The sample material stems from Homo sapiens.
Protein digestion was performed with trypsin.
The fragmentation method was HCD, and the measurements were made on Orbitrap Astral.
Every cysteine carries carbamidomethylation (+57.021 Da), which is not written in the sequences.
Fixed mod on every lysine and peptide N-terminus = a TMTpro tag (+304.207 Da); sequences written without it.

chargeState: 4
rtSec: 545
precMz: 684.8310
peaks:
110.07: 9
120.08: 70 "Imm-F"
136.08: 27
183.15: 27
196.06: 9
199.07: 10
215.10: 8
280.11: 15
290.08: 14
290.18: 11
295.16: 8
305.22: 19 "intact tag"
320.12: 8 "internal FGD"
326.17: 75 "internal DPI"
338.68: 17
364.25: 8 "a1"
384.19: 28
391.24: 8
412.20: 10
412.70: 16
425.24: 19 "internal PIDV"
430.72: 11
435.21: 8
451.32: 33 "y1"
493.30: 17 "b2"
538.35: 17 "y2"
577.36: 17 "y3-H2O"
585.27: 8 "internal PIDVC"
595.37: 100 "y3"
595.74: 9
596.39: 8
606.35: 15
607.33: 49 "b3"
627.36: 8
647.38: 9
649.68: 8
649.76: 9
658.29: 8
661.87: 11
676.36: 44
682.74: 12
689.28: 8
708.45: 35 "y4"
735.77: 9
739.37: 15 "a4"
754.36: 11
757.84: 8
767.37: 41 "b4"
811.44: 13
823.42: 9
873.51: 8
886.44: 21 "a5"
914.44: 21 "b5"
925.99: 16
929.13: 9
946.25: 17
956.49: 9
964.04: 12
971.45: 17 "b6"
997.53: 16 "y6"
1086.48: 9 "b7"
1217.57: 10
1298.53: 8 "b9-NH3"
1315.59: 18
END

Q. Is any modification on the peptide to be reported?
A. No, none.

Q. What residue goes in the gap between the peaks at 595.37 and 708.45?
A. Gap of 113.08 observed, consistent with residue mass 113.08 for leucine or isoleucine (L/I).

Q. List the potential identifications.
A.
1. STNCFGDNDPIDVCEIGSK | 99%